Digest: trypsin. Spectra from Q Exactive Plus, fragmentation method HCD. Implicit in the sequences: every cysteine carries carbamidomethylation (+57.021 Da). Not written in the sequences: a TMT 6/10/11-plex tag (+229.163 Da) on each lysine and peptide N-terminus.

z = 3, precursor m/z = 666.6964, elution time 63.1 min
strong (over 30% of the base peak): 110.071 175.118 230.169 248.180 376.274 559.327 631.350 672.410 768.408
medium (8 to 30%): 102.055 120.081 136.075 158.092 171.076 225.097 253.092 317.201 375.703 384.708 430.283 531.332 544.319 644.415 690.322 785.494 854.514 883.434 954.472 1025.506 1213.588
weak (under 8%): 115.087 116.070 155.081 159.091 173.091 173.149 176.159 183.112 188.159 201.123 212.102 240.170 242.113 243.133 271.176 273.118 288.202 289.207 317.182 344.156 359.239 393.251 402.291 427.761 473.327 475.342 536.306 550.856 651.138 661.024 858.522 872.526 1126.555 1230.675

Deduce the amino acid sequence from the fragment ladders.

Neutral mass 1997.067 Da (precursor m/z 666.6964, 3+).

y series, read from the C-terminus, starting from water plus a proton (19.018):
y1 175.118: +156.100 = R
y2 288.202: +113.084 = L/I
y3 359.239: +71.037 = A
y5 544.319: +185.080 = possibly A + N, or G + Q
y6 631.350: +87.031 = S
y7 768.408: +137.058 = H
y8 883.434: +115.026 = D
y9 954.472: +71.038 = A
y10 1025.506: +71.034 = A
y11 1126.555: +101.049 = T
y12 1213.588: +87.033 = S
Gap between the last y ion and the whole peptide (MH+): 784.49 = a gap (residues unknown)

b series, reading in from the N-terminus, initial value a proton (1.007):
b1 317.201: +316.194 = S with the terminal +229.16
b2 430.283: +113.082 = L/I
b3 559.327: +129.044 = E
b4 672.410: +113.083 = L/I
b5 785.494: +113.084 = L/I
b6 872.526: +87.032 = S
b? 1230.675: +358.149 = a gap (residues unknown)

Putting the steps together: SLELLSTAADHS[185.080 Da]ALR. This is not a full sequence. Leu and Ile weigh the same, so both are written L.

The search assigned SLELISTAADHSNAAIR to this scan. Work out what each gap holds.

185.080 = NA (calculated 185.080)
The peptide's calculated mass is 1997.074 Da.

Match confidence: 99%
What each peak is: imm. E 102.055 | imm. H 110.071 | int TA-18 155.081 | y1-17 158.092 | int TA 173.091 | y1 175.118 | int IS-18 183.112 | int IS 201.123 | int HS 225.097 | intact tag 230.169 | int LE 243.133 | int DH 253.092 | y2-17 271.176 | int SNA 273.118 | y2 288.202 | a1 289.207 | b1 317.201 | int SNAA 344.156 | y3 359.239 | y7-18^2 375.703 | y7^2 384.708 | a2 402.291 | b2 430.283 | a3 531.332 | y5 544.319 | b3 559.327 | y6 631.350 | a4 644.415 | p-17^3 661.024 | b4 672.410 | y7 768.408 | b5 785.494 | b6-18 854.514 | b6 872.526 | y8 883.434 | y9 954.472 | y10 1025.506 | y11 1126.555 | y12 1213.588 | b10 1230.675